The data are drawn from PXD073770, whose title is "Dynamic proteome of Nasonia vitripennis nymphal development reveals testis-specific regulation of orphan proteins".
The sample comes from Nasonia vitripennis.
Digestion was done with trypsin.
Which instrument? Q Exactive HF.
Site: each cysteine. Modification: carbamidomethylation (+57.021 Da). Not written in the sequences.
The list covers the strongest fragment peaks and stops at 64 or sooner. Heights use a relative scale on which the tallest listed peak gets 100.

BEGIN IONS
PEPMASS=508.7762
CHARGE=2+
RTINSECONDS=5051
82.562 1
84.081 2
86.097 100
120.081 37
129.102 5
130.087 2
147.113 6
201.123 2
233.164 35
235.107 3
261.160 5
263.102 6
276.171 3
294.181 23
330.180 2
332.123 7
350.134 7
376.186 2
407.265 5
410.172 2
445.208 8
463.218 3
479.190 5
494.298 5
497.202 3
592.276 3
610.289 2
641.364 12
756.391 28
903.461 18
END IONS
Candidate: IFDFSIFK
Match probability: 0.99
Alternatives: nothing close
Modified residues: none; Theoretical neutral mass: 1015.5379 Da; Mass error: -0.0 ppm; Explained intensity: 95%; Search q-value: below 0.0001; From protein: NADP-dependent oxidoreductase domain-containing protein (100116032, A0A7M7G397); Measured neutral mass: 1015.538 Da; Order taken from the database: none
What each peak is: y1 (147.113), y2 (294.181), y3 (407.265), y4 (494.298), y5 (641.364), y6 (756.391), y7 (903.461), b2 (261.160), b3 (376.186), b5 (610.289), y1-H2O (129.102), y1-NH3 (130.087), y2-H2O (276.171), b5-H2O (592.276), a2 (233.164), SI internal (201.123), FS internal (235.107), FD internal (263.102), DFS-H2O internal (332.123), DFS internal (350.134), FDF internal (410.172), DFSI internal (463.218), FDFS internal (497.202), imm. K-NH3 (84.081), imm. L/I (86.097), imm. F (120.081)